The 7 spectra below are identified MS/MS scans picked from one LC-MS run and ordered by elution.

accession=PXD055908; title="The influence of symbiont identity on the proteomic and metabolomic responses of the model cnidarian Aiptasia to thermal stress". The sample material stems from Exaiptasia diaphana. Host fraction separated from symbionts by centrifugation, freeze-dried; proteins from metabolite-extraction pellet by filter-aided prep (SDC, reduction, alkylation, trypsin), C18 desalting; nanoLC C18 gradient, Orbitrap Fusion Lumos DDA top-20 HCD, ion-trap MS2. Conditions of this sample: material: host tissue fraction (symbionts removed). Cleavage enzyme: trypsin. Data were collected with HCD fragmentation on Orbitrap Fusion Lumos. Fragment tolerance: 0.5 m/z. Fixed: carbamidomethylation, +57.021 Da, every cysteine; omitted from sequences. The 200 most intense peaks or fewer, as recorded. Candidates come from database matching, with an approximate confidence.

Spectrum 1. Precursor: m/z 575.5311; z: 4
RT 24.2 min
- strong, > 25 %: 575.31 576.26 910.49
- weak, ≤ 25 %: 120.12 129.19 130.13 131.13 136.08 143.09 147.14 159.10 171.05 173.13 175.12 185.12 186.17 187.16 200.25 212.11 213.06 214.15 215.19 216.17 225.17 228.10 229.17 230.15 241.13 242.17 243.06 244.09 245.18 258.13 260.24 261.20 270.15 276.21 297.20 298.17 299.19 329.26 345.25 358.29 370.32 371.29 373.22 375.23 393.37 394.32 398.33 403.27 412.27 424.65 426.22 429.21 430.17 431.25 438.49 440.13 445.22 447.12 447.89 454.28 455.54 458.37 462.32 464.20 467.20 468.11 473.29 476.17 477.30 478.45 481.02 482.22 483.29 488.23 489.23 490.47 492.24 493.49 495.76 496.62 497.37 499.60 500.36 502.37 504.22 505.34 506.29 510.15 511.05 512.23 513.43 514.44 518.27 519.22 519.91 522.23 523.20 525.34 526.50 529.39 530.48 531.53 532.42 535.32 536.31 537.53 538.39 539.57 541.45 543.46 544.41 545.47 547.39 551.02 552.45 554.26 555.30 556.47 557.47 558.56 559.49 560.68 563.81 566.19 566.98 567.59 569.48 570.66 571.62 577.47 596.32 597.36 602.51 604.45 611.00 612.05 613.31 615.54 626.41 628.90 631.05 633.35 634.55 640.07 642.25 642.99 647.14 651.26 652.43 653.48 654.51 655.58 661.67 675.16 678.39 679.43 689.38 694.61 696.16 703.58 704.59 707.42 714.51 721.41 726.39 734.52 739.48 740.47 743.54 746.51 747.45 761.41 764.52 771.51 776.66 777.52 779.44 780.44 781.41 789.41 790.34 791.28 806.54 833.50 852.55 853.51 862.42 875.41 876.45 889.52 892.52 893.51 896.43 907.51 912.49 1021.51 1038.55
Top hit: YKTQAETAVSTEDELKSENR, 99%
Peak labels:
ion	m/z
y1	175.12
y4	505.34
y10^2+	611.00
y5	633.35
y5 iso1	634.55
y11^2+	654.51
b6	721.41
y13^2+	739.48
y6	746.51
y7	875.41

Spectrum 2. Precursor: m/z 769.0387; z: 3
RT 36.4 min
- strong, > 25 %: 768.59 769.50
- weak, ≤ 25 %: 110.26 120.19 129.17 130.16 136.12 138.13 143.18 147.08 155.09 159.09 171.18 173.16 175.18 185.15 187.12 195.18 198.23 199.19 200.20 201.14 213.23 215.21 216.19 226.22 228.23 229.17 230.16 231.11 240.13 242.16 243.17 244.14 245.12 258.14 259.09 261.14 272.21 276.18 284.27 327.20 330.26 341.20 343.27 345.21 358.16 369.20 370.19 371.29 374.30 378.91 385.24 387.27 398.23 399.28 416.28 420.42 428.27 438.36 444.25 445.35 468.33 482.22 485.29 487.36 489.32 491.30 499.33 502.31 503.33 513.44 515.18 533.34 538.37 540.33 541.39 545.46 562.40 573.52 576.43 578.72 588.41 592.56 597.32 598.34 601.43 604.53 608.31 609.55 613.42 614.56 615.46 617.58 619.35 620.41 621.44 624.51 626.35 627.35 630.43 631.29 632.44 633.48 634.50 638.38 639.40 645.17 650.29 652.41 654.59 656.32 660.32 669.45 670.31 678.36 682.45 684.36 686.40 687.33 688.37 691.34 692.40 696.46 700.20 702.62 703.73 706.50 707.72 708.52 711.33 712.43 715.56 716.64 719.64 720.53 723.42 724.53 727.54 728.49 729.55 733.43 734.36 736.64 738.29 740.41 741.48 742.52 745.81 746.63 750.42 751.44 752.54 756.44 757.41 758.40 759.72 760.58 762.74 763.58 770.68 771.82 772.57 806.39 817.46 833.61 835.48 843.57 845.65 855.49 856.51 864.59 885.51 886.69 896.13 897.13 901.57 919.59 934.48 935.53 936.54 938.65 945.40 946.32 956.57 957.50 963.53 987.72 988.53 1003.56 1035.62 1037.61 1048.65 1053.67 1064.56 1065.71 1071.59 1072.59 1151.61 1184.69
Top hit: AEGSAVTFKDDLDTVHGAASASR, 99%
Peak labels:
ion	m/z
Imm-F	120.19
a2	173.16
y1	175.18
b2	201.14
a3	230.16
b3-H2O	240.13
b3	258.14
b4-H2O	327.20
b4	345.21
y8^2+	378.91
b5-H2O	398.23
b5	416.28
y5	491.30
y6	562.40
y7	619.35
y7 iso1	620.41
y21^3+	702.62
y8	756.44
y8 iso1	757.41
y15^2+	771.82
y16^2+	845.65
y9	855.49
y17^2+	896.13
y10	956.57
y10 iso1	957.50
b10-H2O	988.53
y11	1071.59
y11 iso1	1072.59
y12	1184.69

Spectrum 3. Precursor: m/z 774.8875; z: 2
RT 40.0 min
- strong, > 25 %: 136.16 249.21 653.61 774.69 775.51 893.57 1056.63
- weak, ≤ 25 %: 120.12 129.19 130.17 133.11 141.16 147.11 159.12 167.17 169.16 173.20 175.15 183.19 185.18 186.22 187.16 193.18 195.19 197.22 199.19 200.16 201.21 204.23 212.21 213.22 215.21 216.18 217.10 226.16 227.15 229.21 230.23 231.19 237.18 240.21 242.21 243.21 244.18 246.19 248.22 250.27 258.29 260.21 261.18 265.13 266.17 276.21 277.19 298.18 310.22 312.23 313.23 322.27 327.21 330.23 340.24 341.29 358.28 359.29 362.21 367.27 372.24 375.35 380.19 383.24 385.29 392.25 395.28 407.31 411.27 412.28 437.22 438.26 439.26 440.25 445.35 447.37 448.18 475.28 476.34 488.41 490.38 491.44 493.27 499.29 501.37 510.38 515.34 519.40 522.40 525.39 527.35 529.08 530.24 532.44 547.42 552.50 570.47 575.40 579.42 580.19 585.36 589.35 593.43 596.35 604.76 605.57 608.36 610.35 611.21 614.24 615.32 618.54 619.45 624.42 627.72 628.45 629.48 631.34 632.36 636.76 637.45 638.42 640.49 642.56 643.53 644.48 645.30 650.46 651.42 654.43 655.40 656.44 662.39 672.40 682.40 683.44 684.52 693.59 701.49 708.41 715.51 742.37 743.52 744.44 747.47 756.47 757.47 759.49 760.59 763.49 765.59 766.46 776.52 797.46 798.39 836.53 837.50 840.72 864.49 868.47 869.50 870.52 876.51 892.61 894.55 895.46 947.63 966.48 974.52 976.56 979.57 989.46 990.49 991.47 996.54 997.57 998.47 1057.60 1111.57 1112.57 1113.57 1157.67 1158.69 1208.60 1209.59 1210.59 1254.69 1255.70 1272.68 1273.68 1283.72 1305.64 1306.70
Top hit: YLDTYGADKFVTR, 99%
Peak labels:
ion	m/z
Imm-F	120.12
y1	175.15
a2	249.21
y2	276.21
b2	277.19
y3	375.35
b3	392.25
b4-H2O	475.28
b4	493.27
y4	522.40
y9^2+	529.08
y10^2+	579.42
y5	650.46
y5 iso1	651.42
y12^2+	693.59
y6-H2O	747.47
y6	765.59
y7	836.53
y7 iso1	837.50
y8	893.57
y8 iso1	894.55
y9	1056.63
y9 iso1	1057.60
y10	1157.67
y10 iso1	1158.69
y11-H2O	1254.69
y11	1272.68
b11	1273.68

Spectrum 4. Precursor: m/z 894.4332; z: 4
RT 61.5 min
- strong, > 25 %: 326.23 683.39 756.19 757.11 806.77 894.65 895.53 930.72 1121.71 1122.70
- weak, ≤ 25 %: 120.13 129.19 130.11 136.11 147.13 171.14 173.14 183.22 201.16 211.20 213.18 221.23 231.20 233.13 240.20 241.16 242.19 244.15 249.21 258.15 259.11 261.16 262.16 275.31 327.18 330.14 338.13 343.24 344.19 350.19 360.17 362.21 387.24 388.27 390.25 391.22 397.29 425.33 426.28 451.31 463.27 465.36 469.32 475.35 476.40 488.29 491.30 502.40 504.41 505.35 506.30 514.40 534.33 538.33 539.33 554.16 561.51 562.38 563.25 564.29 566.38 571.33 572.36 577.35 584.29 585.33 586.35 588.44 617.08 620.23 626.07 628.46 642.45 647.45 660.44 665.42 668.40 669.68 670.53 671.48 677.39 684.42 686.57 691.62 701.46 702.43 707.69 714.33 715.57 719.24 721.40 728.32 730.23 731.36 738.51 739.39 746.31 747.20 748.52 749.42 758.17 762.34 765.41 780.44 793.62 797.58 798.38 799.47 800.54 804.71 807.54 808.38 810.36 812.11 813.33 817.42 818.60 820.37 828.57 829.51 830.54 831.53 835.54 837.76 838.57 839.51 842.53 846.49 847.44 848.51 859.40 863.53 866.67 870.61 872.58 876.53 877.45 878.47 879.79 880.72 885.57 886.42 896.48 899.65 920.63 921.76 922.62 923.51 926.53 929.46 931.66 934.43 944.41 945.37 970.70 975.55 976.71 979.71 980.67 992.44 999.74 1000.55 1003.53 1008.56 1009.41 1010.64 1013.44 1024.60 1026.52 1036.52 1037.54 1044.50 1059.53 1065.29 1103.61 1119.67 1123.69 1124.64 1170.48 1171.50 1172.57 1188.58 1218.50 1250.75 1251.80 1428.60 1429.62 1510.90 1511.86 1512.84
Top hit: EEPLDVNM[Oxidation]NEDGSLGVTFTPYEPGEHLISIKK, 99%
Peak labels:
ion	m/z
Imm-F	120.13
y1-H2O	129.19
Imm-Y	136.11
y1	147.13
a2	231.20
b2	259.11
y2	275.31
b3-H2O	338.13
b4-H2O	451.31
b4	469.32
y4	475.35
y10^2+	561.51
b5-H2O	566.38
b5	584.29
y5	588.44
y11^2+	626.07
b6-H2O	665.42
b6	683.39
b6 iso1	684.42
y6	701.46
y6 iso1	702.43
y13^2+	756.19
y14^2+	806.77
y7	838.57
y16^2+	930.72
b8	944.41
y18-H2O^2+	999.74
y18^2+	1008.56
y9	1024.60
y28^3+	1036.52
y10	1121.71
y10 iso1	1122.70
b10-NH3	1170.48
y11	1250.75
y11 iso1	1251.80
y13	1510.90
y13 iso1	1511.86

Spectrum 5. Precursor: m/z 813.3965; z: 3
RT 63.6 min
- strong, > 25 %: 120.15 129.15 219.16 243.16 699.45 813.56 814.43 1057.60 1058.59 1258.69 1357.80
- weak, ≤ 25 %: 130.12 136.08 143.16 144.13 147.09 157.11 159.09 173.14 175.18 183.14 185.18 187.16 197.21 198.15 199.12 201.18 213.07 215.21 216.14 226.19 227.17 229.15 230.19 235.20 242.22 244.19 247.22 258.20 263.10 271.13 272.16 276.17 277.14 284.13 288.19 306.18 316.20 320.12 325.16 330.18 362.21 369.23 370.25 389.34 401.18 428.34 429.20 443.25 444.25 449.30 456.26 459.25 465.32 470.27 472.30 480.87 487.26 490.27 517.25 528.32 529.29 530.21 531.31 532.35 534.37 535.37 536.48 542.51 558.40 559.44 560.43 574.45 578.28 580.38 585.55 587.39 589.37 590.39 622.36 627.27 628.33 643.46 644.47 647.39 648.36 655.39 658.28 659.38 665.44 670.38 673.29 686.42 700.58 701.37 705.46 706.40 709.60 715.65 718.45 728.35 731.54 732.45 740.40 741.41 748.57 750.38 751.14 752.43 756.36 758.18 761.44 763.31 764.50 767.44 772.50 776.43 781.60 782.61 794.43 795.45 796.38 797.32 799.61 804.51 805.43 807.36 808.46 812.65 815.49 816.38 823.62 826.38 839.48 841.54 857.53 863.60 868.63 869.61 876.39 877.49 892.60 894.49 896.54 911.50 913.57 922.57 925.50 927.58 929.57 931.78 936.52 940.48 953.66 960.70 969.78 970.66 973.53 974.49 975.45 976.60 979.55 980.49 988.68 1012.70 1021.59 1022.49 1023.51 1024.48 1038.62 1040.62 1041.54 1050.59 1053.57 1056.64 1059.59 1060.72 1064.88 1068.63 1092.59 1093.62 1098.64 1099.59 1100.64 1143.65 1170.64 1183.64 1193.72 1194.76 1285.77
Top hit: VFDSM[Oxidation]DDITLDIPHAYVTLEK, 99%
Peak labels:
ion	m/z
Imm-F	120.15
y1-H2O	129.15
Imm-Y	136.08
y1	147.09
a2	219.16
b2	247.22
y2	276.17
b3	362.21
y3	389.34
b4	449.30
y4	490.27
y5	589.37
y11^2+	643.46
y6	752.43
b7	826.38
b16^2+	925.50
y9	1057.60
y9 iso1	1058.59
y10	1170.64
y11	1285.77

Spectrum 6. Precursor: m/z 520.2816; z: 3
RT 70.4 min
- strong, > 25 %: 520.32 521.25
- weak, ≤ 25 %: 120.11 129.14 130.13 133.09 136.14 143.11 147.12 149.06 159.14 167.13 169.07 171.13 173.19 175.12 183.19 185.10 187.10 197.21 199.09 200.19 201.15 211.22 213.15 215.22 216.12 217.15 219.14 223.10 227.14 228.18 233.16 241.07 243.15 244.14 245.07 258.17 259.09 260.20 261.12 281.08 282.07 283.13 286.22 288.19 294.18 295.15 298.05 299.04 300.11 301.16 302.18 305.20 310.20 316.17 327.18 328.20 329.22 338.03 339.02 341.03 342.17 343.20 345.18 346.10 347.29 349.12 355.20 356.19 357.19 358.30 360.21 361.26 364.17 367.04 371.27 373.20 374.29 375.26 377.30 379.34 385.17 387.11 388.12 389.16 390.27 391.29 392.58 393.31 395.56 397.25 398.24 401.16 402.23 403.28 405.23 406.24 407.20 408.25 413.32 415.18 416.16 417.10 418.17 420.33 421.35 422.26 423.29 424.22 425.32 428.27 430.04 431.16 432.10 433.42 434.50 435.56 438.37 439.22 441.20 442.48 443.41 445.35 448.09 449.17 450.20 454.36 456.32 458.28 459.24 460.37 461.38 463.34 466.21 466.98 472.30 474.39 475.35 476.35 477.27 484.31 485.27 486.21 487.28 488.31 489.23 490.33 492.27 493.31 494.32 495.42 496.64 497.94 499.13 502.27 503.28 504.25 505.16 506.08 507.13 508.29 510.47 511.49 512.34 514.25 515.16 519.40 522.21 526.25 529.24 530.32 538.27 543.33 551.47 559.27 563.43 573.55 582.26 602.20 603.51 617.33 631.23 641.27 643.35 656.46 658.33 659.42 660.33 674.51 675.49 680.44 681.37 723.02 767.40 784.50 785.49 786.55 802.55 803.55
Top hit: DQVDAEVQTLLSLK, 99%
Peak labels:
ion	m/z
y1-H2O	129.14
y1	147.12
b2	244.14
y2	260.20
b3	343.20
y3	347.29
b4	458.28
y4	460.37
b5	529.24
y5	573.55
y6	674.51
y6 iso1	675.49
y7	802.55
y7 iso1	803.55

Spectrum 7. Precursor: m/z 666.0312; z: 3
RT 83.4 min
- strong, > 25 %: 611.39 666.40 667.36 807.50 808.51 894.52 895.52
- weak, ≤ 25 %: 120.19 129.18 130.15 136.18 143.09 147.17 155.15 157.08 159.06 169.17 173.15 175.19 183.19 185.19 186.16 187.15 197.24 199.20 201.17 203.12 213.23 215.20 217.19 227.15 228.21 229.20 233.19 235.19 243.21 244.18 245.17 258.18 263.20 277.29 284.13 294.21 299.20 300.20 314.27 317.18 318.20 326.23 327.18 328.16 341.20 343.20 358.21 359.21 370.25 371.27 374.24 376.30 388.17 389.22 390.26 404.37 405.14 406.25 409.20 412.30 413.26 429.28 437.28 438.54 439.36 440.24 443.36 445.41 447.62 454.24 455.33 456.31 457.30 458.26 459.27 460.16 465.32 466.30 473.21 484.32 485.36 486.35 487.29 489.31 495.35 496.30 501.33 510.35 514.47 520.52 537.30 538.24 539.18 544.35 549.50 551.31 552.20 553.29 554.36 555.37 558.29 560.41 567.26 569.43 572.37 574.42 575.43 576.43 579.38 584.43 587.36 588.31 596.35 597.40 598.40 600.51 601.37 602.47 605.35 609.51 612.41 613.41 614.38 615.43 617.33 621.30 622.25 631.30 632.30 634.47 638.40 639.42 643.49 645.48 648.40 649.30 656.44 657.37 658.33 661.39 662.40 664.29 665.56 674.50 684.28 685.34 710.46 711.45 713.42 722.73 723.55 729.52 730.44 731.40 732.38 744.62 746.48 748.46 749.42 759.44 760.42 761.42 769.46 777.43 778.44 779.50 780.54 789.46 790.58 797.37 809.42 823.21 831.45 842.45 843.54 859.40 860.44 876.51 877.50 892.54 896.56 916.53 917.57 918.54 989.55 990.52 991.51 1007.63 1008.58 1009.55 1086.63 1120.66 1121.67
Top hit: SDNALLYVILSPVGPYFK, 99%
Peak labels:
ion	m/z
Imm-F	120.19
Imm-Y	136.18
y1	147.17
b2	203.12
y2	294.21
b3	317.18
b4	388.17
y7^2+	404.37
y3	457.30
b5	501.33
y4	554.36
y5	611.39
y5 iso1	612.41
b6	614.38
y6	710.46
y13^2+	748.46
b7-H2O	759.44
b7	777.43
b7 iso1	778.44
y7	807.50
y7 iso1	808.51
b8	876.51
y8	894.52
y8 iso1	895.52
b9	989.55
b9 iso1	990.52
y9	1007.63
y9 iso1	1008.58
y10	1120.66
y10 iso1	1121.67